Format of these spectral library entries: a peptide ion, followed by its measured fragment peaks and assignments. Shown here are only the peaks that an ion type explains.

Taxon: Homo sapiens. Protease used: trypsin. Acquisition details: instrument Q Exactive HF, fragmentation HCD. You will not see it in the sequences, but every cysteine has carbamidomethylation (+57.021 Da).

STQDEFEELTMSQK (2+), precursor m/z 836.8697
[
1356.604 <37> y11
1241.571 <21> y10
1112.528 <56> y9
965.460 <47> y8
707.374 <55> y6
594.289 <55> y5
493.244 <38> y4
406.161 <17> int EFE
362.202 <64> y3
345.139 <20> int TQD
299.134 <35> b3-H2O
277.118 <27> int EF
258.144 <29> y2-NH3
244.092 <46> int QD
230.113 <20> int TQ
216.097 <34> int SQ
215.138 <18> int LT
189.086 <34> b2
171.076 <71> b2-H2O
161.092 <45> a2
147.112 <50> y1
130.086 <29> y1-NH3
129.102 <63> y1-H2O
120.081 <100> Imm-F
]
Chance of being right: 99%

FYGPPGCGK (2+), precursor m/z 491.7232
[
835.381 <6> y8
672.313 <25> y7
615.289 <16> y6
518.240 <12> y5
364.166 <6> y3
308.149 <6> y6^2
283.144 <30> a2
204.133 <5> y2
155.081 <12> int GP
147.112 <58> y1
136.075 <100> Imm-Y
130.086 <30> y1-NH3
129.102 <27> y1-H2O
127.086 <13> int GP-CO
120.081 <77> Imm-F
]
Chance of being right: 99%

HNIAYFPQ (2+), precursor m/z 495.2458
[
599.292 <14> b5
436.228 <17> b4
365.192 <9> b3
347.182 <15> b3-H2O
252.109 <20> b2
244.128 <100> y2
227.102 <13> y2-NH3
147.076 <40> y1
136.076 <35> Imm-Y
120.081 <49> Imm-F
]
Chance of being right: 99%

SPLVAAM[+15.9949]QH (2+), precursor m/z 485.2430
[
672.312 <13> y6
608.313 <14> y6-CH4SO
573.242 <22> y5
502.208 <11> y4
431.170 <11> y3
298.176 <24> b3
185.091 <29> b2
157.097 <45> a2
156.076 <100> y1
]
Chance of being right: 99%